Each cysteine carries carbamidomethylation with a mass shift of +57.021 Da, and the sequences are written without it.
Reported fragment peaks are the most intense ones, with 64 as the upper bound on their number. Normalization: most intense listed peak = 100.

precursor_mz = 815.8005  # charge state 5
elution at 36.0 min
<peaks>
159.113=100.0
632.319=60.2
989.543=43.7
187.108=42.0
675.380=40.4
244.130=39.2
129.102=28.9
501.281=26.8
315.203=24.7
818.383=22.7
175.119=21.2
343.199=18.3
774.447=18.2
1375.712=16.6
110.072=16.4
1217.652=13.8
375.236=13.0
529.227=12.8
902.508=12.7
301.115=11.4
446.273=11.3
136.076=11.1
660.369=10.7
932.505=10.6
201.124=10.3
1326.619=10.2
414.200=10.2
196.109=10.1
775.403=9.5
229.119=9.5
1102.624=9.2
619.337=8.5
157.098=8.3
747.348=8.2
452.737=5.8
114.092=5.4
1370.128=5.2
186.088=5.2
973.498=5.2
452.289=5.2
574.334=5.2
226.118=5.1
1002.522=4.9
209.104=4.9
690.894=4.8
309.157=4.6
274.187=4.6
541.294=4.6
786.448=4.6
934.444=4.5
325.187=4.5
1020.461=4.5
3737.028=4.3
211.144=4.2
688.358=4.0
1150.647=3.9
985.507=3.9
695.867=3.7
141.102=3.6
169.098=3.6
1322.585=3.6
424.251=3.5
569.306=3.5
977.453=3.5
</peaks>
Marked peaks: {"y1": 175.119, "y5": 501.281, "y6": 632.319, "y7": 747.348, "y8": 818.383, "y17(2+)": 977.453, "b2": 187.108, "b3": 244.130, "b4": 343.199, "b2-H2O": 169.098, "b3-H2O": 226.118, "b4-H2O": 325.187, "b5-H2O": 424.251, "a2": 159.113, "a4": 315.203, "VG-CO internal": 129.102, "VG internal": 157.098, "VT internal": 201.124, "HA internal": 209.104, "immonium H": 110.072, "immonium Y": 136.076}
Plausible peptides:
1. SVGVVTTTRVQHASPAGTYAHTVNRNWYSDADMPASAR isolated at M+1 (prob. 90%)
Formula: C174H269N55O57S; Share of listed intensity explained: 54%; Backbone bonds with an ion: 9 of 37; Protein match: Intestinal-type alkaline phosphatase (ALPI, P09923); Location: 161-198; Species: Homo sapiens; Observed mass: 4073.966 Da (M+1 peak)

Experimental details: Sample organism: Homo sapiens. The proteins had been digested by trypsin. Note that fragmentation was by HCD.